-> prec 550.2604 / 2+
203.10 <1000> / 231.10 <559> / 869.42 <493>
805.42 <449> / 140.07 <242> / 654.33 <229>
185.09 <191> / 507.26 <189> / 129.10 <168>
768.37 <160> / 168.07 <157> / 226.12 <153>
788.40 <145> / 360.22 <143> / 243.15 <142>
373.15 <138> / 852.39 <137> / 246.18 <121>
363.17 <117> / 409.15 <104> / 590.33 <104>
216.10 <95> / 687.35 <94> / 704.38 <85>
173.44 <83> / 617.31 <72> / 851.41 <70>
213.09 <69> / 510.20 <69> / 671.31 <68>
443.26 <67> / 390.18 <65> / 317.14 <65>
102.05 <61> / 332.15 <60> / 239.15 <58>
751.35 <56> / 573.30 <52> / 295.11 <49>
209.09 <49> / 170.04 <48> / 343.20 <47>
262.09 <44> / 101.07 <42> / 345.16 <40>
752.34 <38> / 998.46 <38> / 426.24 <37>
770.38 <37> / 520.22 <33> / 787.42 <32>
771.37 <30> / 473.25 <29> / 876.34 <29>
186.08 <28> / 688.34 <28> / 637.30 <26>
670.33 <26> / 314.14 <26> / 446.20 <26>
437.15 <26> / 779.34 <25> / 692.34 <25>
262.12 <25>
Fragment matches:
246.18  y2
360.22  y3
507.26  y4
654.33  y5
768.37  y6
869.42  y7
998.46  y8
231.10  b2
332.15  b3
343.20  y3-17
443.26  y4-64
590.33  y5-64
637.30  y5-17
704.38  y6-64
751.35  y6-17
805.42  y7-64
851.41  y7-18
852.39  y7-17
213.09  b2-18
314.14  b3-18
203.10  a2
216.10  int. TN
243.15  int. NK
262.09  int. M(ox)N
262.12  int. NF
295.11  int. FM(ox)
345.16  int. TNF-18
363.17  int. TNF
390.18  int. M(ox)NK
409.15  int. NFM(ox)
510.20  int. TNFM(ox)
102.05  imm. E
Peptide: TETNFM(ox)NKV
Confidence: 99%
Modified residues: oxidation on M6
Formula: C46H74N12O17S
Theoretical neutral mass: 1098.5016 Da
Precursor error: +4.3 ppm
Explained intensity: 69%
Source protein: Carotenoid-cleaving dioxygenase, mitochondrial (BCO2, Q9BYV7)
Protein positions: 193-201
Observed mass: 1098.506 Da
Residues whose order the peaks leave open: K8-V9

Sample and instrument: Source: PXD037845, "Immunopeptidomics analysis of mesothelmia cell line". The sample derives from Homo sapiens. No protease was used to prepare these peptides. Analysis was carried out on Orbitrap Fusion.